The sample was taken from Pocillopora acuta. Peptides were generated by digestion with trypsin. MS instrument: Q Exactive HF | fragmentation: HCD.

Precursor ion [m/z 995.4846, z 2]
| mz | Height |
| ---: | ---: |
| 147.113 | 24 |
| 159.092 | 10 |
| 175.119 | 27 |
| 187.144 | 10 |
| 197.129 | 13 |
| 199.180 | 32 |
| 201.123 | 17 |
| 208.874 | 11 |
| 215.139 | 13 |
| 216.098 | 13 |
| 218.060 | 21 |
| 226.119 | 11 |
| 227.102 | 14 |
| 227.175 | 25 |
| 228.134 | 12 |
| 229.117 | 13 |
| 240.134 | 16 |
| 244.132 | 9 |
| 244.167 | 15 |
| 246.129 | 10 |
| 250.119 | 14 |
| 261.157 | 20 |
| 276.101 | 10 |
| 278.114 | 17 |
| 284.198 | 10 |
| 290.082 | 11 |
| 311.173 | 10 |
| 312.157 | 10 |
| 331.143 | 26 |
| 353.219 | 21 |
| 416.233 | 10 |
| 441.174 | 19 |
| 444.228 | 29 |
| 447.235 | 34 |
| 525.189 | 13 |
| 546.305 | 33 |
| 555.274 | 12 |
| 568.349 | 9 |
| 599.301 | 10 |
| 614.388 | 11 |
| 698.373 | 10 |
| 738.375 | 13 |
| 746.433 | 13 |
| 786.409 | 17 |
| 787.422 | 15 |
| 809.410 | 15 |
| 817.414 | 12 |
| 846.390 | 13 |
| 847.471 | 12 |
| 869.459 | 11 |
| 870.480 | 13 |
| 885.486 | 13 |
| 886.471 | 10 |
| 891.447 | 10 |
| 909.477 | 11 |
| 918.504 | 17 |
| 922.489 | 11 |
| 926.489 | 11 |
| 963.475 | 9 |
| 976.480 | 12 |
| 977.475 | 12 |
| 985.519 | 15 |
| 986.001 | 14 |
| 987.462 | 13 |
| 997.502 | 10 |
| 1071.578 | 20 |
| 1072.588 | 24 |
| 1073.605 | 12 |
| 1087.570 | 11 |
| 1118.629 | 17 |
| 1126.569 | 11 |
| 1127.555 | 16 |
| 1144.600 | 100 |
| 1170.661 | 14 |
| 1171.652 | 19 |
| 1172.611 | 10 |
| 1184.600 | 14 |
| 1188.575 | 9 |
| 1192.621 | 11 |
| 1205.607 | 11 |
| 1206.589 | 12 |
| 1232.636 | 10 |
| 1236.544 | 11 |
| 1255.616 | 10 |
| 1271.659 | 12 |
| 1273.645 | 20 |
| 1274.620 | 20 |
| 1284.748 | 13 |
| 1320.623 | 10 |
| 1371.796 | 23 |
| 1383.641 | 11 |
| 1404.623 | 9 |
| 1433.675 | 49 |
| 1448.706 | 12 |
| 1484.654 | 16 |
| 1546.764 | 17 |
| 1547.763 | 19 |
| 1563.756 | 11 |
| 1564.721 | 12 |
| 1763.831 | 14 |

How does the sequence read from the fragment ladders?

The precursor ion at m/z 995.4846 carries charge 2+, so its neutral mass is 1988.955 Da.

y ions in order from the C-terminus, measured from water plus a proton (19.018):
y1 147.113: +128.095 = K
y2 261.157: +114.044 = N
y3 447.235: +186.078 = W
y4 546.305: +99.070 = V
y6 746.433: +200.128 = a mass that would fit L/I + S, or T + V
y7 847.471: +101.038 = T
y8 918.504: +71.033 = A
y10 1144.600: +226.096 = a mass that would fit E + P
y11 1273.645: +129.045 = E
y12 1433.675: +160.030 = C(+57.02)
y13 1546.764: +113.089 = L/I
y15 1763.831: +217.067 = a mass that would fit C(+57.02) + G
From the end of the y ladder to the whole peptide (MH+): 226.13 = an unassigned stretch

b series, read from the N-terminus, starting from a proton (1.007):
b2 227.175: +226.168 = a mass that would fit L/I + L/I
b3 284.198: +57.023 = G
b4 444.228: +160.030 = C(+57.02)
b? 846.390: +402.162 = an unassigned stretch

So far the sequence reads <gap 226.168>GC[Carbamidomethyl]LC[Carbamidomethyl]E<gap 226.096>AT<gap 200.128>VWNK, with masses in place of the unread parts. Any L could be I.

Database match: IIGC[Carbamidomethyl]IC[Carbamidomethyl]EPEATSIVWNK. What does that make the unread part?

226.168 Da is II, whose residues add up to 226.168.
226.096 Da is PE, whose residues add up to 226.095.
200.128 Da is SI, whose residues add up to 200.116.
The peptide's calculated mass is 1988.970 Da.

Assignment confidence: high
Fragment matches: 147.113 -> y1; 159.092 -> imm. W; 199.180 -> a2; 227.175 -> b2; 244.132 -> y2-NH3; 261.157 -> y2; 284.198 -> b3; 331.143 -> int IGC[Carbamidomethyl]; 416.233 -> a4; 444.228 -> b4; 447.235 -> y3; 546.305 -> y4; 599.301 -> int PEATSI; 746.433 -> y6; 846.390 -> b7; 847.471 -> y7; 918.504 -> y8; 1144.600 -> y10; 1255.616 -> y11-H2O; 1273.645 -> y11; 1433.675 -> y12; 1546.764 -> y13; 1547.763 -> y13 isotope; 1763.831 -> y15